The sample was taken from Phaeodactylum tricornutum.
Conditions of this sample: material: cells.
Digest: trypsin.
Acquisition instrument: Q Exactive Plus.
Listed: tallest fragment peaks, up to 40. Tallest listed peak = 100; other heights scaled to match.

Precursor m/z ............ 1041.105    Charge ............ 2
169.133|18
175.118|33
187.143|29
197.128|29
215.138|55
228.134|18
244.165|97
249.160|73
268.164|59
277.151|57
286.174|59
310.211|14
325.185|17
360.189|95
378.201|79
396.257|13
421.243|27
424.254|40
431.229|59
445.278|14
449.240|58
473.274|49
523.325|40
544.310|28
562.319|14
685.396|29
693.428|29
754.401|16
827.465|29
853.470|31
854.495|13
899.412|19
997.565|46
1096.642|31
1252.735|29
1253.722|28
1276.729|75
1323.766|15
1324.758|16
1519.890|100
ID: YITLAPVAGVVGLGLNLADPK
Estimated confidence: fairly confident
Mods: none
Matched intensity: 71%
Cleavages seen: 9 of 20
Protein: Acyl-CoA dehydrogenase/oxidase N-terminal domain-containing protein (PTTT1_LOCUS48436, A0A8J9SFM7)
Position in protein: 222-242
Observed mass: 2080.195 Da
Stretches of unproven order: Y1-I2, L4-A5, P6-V7, G9-V10, G12-L13, G14-D19, P20-K21
Ion assignments:
169.133|18 [internal PV-CO]
175.118|33 [?]
187.143|29 [internal IT-CO]
197.128|29 [internal PV]
215.138|55 [internal IT]
228.134|18 [internal LN]
244.165|97 [y2]
249.160|73 [a2]
268.164|59 [internal APV]
277.151|57 [b2]
286.174|59 [internal TLA]
310.211|14 [?]
325.185|17 [internal PVAG]
360.189|95 [b3-H2O]
378.201|79 [b3]
396.257|13 [?]
421.243|27 [?]
424.254|40 [internal PVAGV]
431.229|59 [?]
445.278|14 [?]
449.240|58 [?]
473.274|49 [b4-H2O]
523.325|40 [internal PVAGVV]
544.310|28 [b5-H2O]
562.319|14 [b5]
685.396|29 [?]
693.428|29 [?]
754.401|16 [?]
827.465|29 [y8]
853.470|31 [?]
854.495|13 [?]
899.412|19 [?]
997.565|46 [y10]
1096.642|31 [y11]
1252.735|29 [y13]
1253.722|28 [?]
1276.729|75 [?]
1323.766|15 [y14]
1324.758|16 [y14 isotope]
1519.890|100 [y16]